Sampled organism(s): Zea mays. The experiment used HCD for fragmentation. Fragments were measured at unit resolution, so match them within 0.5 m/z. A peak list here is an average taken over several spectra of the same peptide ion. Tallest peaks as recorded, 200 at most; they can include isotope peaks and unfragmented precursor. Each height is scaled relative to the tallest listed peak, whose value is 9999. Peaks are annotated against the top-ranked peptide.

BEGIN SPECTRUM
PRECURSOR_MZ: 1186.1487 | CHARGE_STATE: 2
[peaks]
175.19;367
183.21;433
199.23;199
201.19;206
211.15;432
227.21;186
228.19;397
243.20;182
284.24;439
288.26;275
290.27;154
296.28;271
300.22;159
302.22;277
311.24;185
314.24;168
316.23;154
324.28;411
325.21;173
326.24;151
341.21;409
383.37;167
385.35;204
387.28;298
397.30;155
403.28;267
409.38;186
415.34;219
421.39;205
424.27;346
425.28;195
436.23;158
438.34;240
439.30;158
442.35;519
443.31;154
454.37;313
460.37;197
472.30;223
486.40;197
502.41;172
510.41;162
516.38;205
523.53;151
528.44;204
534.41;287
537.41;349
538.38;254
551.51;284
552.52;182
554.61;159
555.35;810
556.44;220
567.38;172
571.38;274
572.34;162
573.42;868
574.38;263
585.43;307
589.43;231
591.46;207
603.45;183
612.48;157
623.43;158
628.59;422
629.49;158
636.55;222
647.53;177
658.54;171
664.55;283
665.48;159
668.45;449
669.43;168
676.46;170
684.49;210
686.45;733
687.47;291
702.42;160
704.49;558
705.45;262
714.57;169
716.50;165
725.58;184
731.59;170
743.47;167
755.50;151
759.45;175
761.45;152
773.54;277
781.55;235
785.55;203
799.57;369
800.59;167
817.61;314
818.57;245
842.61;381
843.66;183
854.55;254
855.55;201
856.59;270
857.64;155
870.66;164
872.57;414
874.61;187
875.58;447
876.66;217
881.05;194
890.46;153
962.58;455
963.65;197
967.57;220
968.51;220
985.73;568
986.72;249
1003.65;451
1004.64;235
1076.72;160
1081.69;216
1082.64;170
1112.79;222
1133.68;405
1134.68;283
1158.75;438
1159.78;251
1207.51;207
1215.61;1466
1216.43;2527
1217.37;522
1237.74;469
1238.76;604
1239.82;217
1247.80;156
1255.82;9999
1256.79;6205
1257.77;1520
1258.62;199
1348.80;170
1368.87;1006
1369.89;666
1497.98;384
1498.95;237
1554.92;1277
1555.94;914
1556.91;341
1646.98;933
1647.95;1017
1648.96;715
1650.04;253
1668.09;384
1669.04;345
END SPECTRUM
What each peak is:
175.19 y1
288.26 y2
818.57 y8
875.58 y9
962.58 y10
1158.75 y12
1255.82 y13
1368.87 y14
1497.98 y15
1554.92 y16
1668.09 y17
302.22 b3
415.34 b4
704.49 b7
817.61 b8
1003.65 b10
1237.74 y13-H2O
1238.76 y13-NH3
284.24 b3-H2O
555.35 b6-H2O
686.45 b7-H2O
799.57 b8-H2O
856.59 b9-H2O
573.42 b6 or y5
687.47 b7-H2O iso1
705.45 b7 iso1
876.66 y9 iso1
963.65 y10 iso1
1004.64 b10 iso1
1159.78 y12 iso1
1239.82 y13-NH3 iso1
1256.79 y13 iso1
1369.89 y14 iso1
1498.95 y15 iso1
1555.94 y16 iso1
1669.04 y17 iso1
Suggested sequence: TSLISAMLGEIPPVSGSGTSVVIR (near certain)
Modifications: none; Cleavages seen: 13 of 23